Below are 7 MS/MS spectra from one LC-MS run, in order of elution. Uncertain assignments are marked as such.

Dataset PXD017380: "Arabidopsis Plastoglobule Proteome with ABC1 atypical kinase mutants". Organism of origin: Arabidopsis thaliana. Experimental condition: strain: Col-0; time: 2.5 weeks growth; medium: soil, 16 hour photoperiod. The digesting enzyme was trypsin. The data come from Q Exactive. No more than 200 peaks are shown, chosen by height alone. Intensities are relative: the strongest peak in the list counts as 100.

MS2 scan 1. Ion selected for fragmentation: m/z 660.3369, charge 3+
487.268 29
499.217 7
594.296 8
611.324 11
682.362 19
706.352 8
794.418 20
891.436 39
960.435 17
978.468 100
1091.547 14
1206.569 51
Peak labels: [(706.352, "y6"), (891.436, "y8"), (978.468, "y9"), (1091.547, "y10"), (1206.569, "y11"), (487.268, "y4-H2O"), (960.435, "y9-H2O")]
ID: SSLTDRIDISGQNSW(+15.99)VGK [35%]

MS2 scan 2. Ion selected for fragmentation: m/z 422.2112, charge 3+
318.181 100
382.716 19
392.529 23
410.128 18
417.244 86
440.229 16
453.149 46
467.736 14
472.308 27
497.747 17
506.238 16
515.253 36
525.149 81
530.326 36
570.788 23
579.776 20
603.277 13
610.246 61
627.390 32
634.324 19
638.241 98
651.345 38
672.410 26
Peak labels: [(318.181, "y3"), (417.244, "y4"), (530.326, "y5"), (627.390, "y6"), (440.229, "y8^2"), (497.747, "y9^2"), (525.149, "b5"), (638.241, "b6"), (610.246, "a6")]
ID: AQADDLPLVGNK + an aluminium ion in place of three protons (+23.958 Da) (site open) [90%]

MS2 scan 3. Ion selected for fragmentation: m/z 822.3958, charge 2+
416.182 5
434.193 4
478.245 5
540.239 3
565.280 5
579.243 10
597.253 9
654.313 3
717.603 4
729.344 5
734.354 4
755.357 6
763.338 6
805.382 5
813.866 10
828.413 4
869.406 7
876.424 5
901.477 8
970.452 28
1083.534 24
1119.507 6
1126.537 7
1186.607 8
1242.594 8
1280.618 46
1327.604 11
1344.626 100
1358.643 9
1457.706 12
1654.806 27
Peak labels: [(478.245, "y4"), (565.280, "y5"), (755.357, "y6"), (869.406, "y7"), (970.452, "y8"), (1083.534, "y9"), (1344.626, "y12"), (1457.706, "y13"), (729.344, "y13^2"), (1280.618, "y12-CH4SO"), (1327.604, "y12-NH3"), (813.866, "parent-NH3^2")]
ID: WLGGM(+15.99)LTNW(+3.99)STTEK [90%]

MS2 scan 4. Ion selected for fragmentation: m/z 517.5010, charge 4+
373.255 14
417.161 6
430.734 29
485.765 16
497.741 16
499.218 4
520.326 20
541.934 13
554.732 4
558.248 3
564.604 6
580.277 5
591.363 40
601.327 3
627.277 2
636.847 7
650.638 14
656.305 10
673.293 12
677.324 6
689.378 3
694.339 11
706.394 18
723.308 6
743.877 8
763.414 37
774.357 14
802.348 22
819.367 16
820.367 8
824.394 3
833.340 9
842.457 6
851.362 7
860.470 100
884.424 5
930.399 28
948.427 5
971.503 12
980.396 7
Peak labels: [(373.255, "y3"), (520.326, "y4"), (591.363, "y5"), (706.394, "y6"), (763.414, "y7"), (860.470, "y8"), (430.734, "y8^2"), (694.339, "y12^2"), (743.877, "y13^2"), (541.934, "y14^3"), (689.378, "y6-NH3"), (842.457, "y8-H2O"), (971.503, "y9-NH3"), (485.765, "y9-H2O^2"), (499.218, "internal VLD(+23.96)F"), (673.293, "internal PSHVLD(+23.96)")]
ID: VC(+57.02)PSHVLDFQPGDAFVVR with an aluminium ion in place of three protons (+23.958 Da); the site is not settled [90%]

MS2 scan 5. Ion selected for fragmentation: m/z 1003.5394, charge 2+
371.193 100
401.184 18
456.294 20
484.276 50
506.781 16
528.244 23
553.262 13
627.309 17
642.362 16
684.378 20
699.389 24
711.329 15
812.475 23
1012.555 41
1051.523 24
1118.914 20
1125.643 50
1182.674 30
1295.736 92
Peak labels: [(553.262, "y6"), (711.329, "y8"), (371.193, "b4"), (484.276, "b5"), (1012.555, "b10"), (506.781, "b10^2"), (1125.643, "b11"), (1182.674, "b12"), (1295.736, "b13"), (401.184, "internal P(+15.99)GMV")]
ID: AVEAIKP(+15.99)GMVLGLGTGSTAAF [60%] / AVEAIKPGM(+15.99)VLGLGTGSTAAF [25%]
Positional isomers that this scan does not fully resolve.

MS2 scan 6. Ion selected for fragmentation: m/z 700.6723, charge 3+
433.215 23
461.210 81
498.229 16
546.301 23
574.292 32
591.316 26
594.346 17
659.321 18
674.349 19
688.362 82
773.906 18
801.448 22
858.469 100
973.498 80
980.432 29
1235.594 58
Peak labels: [(688.362, "y6"), (801.448, "y7"), (858.469, "y8"), (973.498, "y9"), (1235.594, "y11"), (461.210, "b4"), (574.292, "b5"), (980.432, "b8")]
ID: PAEYLQYDFDGLDQNLAK [90%]

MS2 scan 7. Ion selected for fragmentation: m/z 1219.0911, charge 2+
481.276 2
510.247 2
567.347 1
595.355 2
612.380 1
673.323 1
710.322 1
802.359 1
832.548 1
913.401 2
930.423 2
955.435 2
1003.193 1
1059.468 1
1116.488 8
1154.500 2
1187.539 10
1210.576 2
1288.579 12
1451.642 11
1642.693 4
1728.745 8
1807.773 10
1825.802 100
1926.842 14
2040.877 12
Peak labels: [(673.323, "y5"), (802.359, "y6"), (930.423, "y7"), (1059.468, "y8"), (1116.488, "y9"), (1187.539, "y10"), (1288.579, "y11"), (1451.642, "y12"), (1728.745, "y14"), (1825.802, "y15"), (913.401, "y15^2"), (1926.842, "y16"), (2040.877, "y17"), (612.380, "b6"), (1807.773, "y15-H2O"), (595.355, "b6-NH3"), (1210.576, "parent-NH3^2"), (710.322, "internal PSW(+3.99)YTA")]
ID: IGILNTPSW(+3.99)YTAGEQEYFTDK [85%]